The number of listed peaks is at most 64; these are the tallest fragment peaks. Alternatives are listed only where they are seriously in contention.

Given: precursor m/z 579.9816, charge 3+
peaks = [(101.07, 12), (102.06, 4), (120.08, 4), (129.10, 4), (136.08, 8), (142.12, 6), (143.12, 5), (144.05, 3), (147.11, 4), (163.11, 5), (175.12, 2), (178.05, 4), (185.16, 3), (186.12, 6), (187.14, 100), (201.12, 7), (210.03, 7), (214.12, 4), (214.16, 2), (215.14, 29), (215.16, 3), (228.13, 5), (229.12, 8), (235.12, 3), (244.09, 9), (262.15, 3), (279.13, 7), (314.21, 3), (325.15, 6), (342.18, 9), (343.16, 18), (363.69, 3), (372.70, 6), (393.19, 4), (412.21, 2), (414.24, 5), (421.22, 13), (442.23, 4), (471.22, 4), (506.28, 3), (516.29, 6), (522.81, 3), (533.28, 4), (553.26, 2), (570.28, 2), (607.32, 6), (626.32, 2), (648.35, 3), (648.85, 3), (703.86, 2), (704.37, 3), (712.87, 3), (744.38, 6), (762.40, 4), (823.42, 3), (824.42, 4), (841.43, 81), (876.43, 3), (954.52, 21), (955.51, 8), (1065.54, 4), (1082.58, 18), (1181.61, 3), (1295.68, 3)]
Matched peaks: {"a2": 187.14, "y7": 841.43, "b2": 215.14, "y8": 954.52, "y9": 1082.58, "VEN internal": 343.16, "y7^2+": 421.22, "imm Q": 101.07, "EN internal": 244.09, "NVQ internal": 342.18, "VE internal": 229.12, "VE-CO internal": 201.12, "y5": 607.32, "y6^2+": 372.70, "y6": 744.38, "VEN-H2O internal": 325.15, "NV-CO internal": 186.12, "VQ internal": 228.13, "y9-NH3^2+": 533.28, "VENV internal": 442.23, "ENVQ internal": 471.22, "y3": 393.19, "y9-NH3": 1065.54, "y13^2+": 762.40, "y7-NH3": 824.42, "imm E": 102.06, "NV internal": 214.12, "y11": 1295.68, "PH internal": 235.12, "y4": 506.28, "y12^2+": 712.87, "y12-NH3^2+": 704.37, "y2": 262.15, "y11^2+ M+1": 648.85, "b3": 314.21, "y6-H2O^2+": 363.69, "y11^2+": 648.35, "y7-H2O": 823.42, "y7-H2O^2+": 412.21, "y12-H2O^2+": 703.86, "y1": 175.12}
Ranking:
- TIVENVQLPHTLMSR (99%)
Chemical formula: C75H128N22O23S | Monoisotopic mass: 1736.9243 Da | Intensity explained: 82% | Cleavages seen: 12 of 14 | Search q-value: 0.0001 | Measured neutral mass: 1736.923 Da | Stretches of unproven order: T1-I2, N5-V6

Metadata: enzyme=trypsin. Mass spectrometer: Q Exactive. Fragmentation method: HCD.